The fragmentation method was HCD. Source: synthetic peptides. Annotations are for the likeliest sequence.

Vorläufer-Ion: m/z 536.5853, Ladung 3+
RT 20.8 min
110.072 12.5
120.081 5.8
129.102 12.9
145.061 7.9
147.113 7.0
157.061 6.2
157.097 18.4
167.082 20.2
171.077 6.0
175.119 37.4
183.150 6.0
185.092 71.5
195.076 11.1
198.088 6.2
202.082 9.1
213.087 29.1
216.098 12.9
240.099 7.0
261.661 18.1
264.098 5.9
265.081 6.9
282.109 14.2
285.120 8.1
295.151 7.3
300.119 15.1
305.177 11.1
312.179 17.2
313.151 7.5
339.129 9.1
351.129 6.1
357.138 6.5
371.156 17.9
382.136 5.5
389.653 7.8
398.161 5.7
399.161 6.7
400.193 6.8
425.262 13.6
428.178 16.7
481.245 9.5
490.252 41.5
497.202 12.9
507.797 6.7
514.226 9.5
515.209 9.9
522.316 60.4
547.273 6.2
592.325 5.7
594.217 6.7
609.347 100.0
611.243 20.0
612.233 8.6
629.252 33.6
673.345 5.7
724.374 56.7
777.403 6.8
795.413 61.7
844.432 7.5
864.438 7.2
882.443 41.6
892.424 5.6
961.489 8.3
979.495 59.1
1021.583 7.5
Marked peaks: y1 +R 175.119, y2 +H 312.179, y3 +L 425.262, y4 +P 522.316, y4²⁺ 261.661, y5 +S 609.347, y5²⁺ 305.177, y6 +D 724.374, y7 +A 795.413, y8 +S 882.443, y9 +P 979.495, y9²⁺ 490.252, y10²⁺ +N 547.273, b2 +DP 213.087, b3 +S 300.119, b4 +G 357.138, b5 +A 428.178, b6 +S 515.209, b7 +N 629.252, y2-NH3 295.151, y5-NH3 592.325, y7-H2O 777.403, y8-H2O 864.438, y9-H2O 961.489, y9-H2O²⁺ 481.245, b2-H2O 195.076, b3-H2O 282.109, b4-H2O 339.129, b6-H2O 497.202, b7-H2O 611.243, a2 185.092, int SG 145.061, int SGA-H2O 198.088, int SN 202.082, int SGA 216.098, int PSGA 313.151, int PSAD 371.156, int PSGASN 514.226, immonium H 110.072
First choice: DPSGASNPSADSPLHR
P(correct): 0.90
Competing matches: PDSGASNPSADSPLHR (0.05)
The order of two neighbouring residues is in doubt.
Formula: C65H102N22O26
Theoretical neutral mass: 1606.7336 Da
Measured neutral mass: 1606.734 Da
Order not shown by the fragments: D1-P2